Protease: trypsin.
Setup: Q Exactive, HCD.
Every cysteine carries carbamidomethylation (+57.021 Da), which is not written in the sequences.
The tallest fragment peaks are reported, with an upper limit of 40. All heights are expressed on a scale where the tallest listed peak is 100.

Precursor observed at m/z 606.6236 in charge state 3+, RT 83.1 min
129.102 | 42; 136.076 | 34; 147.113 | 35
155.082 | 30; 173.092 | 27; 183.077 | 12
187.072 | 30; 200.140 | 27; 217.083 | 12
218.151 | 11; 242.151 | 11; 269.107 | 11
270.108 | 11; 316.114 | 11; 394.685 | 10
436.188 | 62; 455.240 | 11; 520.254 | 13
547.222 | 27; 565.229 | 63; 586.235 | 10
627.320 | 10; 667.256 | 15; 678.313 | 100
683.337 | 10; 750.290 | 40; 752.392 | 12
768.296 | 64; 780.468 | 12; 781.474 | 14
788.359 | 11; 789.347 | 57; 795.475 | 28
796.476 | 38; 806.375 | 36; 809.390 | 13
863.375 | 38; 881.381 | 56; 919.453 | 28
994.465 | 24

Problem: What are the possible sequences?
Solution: EASEMHTLLQLECEK (very strong, 99%)

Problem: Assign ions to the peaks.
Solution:
y5: 678.31
b7-18: 768.30
y4: 565.23
y3: 436.19
y6-17: 789.35
b8-18: 881.38
y1-18: 129.10
y6: 806.38
y1: 147.11
y7: 919.45
y4-18: 547.22
a2: 173.09
b9-18: 994.47
b6-18: 667.26
y13^2: 809.39
internal-SE: 217.08
b2-18: 183.08
y6-18: 788.36
b3-18: 270.11
internal-LQ: 242.15
internal-MH: 269.11
y6-18^2: 394.69
b11^2: 627.32